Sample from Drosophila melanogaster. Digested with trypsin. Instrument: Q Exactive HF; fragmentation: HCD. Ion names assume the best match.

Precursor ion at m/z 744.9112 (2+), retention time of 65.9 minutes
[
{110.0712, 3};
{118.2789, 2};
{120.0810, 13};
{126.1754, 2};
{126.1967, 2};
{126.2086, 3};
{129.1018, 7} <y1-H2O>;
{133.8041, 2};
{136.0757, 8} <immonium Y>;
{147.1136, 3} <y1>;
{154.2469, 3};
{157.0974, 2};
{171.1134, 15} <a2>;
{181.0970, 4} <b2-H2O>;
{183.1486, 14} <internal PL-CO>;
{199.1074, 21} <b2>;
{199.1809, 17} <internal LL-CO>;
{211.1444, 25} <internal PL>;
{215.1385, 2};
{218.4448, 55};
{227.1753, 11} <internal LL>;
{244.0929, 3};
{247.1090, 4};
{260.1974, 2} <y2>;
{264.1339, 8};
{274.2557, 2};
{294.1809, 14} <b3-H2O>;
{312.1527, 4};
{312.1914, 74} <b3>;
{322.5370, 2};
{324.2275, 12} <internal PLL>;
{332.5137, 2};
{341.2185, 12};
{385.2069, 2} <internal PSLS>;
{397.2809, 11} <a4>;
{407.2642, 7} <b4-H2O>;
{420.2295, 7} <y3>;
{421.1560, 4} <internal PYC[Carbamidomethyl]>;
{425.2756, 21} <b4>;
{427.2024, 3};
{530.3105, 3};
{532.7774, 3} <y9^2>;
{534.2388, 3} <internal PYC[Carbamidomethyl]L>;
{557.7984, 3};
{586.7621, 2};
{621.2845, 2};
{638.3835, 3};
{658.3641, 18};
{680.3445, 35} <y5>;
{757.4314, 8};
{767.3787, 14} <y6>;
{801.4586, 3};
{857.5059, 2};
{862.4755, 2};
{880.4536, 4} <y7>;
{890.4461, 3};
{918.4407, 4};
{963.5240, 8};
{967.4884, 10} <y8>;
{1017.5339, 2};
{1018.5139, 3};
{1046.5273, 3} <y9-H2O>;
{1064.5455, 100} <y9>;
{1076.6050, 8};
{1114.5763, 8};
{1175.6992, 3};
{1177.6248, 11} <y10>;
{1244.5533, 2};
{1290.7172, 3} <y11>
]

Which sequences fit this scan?
TPLLPSLSPYC[Carbamidomethyl]LK, 99%

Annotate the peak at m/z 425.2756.
The annotation at m/z 425.2756 is b4, which stands for the first 4 residues (TPLL), charge 1+.

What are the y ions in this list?
y1, y2, y3, y5, y6, y7, y8, y9, y10 and y11.

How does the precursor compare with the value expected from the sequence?
Calc. m/z 744.9102, error +1.4 ppm.

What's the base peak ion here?
Identity of m/z 1064.5455: y9 - the last 9 residues (PSLSPYCLK), charge 1+.